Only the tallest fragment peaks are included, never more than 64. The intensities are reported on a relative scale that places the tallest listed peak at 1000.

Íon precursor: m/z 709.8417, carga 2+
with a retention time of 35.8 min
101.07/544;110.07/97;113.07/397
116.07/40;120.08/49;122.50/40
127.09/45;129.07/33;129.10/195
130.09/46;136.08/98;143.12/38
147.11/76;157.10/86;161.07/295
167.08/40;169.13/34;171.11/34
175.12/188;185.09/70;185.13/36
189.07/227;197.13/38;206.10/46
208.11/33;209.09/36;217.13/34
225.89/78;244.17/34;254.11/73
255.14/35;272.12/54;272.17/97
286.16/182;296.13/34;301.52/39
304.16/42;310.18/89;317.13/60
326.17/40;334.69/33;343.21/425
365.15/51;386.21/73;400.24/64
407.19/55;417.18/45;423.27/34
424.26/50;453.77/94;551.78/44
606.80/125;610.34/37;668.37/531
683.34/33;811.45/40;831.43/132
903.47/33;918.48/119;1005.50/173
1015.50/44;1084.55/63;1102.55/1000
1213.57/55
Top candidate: GMQPSSYPLDAPR (confident, 99%)
Explained intensity: 62% | Cleavages seen: 8 of 12 | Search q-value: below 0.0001 | Protein match: Tricorn protease homolog (OGH68_11550, A0ABY6I7V6) | Protein's organism: Streptomyces peucetius | Measured neutral mass: 1417.669 Da | Stretches of unproven order: G1-M2, P8-D10
Labelled peaks:
- y10, 1102.55
- immonium Q, 101.07
- y6, 668.37
- y3, 343.21
- a2, 161.07
- b2, 189.07
- y1, 175.12
- y9, 1005.50
- y7, 831.43
- y11-H2O++, 606.80
- immonium Y, 136.08
- y2, 272.17
- internal-PS-CO, 157.10
- internal-PSS-H2O, 254.11
- internal-PS, 185.09
- y10-H2O, 1084.55
- b3, 317.13
- internal-PSS, 272.12
- y10++, 551.78
- internal-PLD, 326.17
- internal-PS-H2O, 167.08
- y2-NH3, 255.14
- y6++, 334.69

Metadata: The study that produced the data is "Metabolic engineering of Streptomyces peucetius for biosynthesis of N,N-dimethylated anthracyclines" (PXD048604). The sample material stems from Streptomyces peucetius subsp. caesius. Enzymatic digestion was performed using trypsin. Run on Q Exactive HF, fragmented with HCD.